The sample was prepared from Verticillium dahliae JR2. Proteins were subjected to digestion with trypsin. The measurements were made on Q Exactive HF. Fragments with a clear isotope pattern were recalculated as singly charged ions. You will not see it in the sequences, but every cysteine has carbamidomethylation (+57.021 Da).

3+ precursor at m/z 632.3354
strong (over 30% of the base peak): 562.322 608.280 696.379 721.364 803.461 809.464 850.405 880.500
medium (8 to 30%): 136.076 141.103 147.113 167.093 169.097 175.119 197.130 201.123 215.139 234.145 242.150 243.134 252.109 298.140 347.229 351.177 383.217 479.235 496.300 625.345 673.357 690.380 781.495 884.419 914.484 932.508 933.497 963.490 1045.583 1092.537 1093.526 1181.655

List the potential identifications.
APAETPFTSLALAELAHR (90%)

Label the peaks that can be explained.
y6 696.379 | y8 880.500 | y7 809.464 | y5 625.345 | y4 496.300 | y1 175.119 | b9-H2O 884.419 | b2 169.097 | a2 141.103 | y3 383.217 | internal PAE 298.140 | y11 1181.655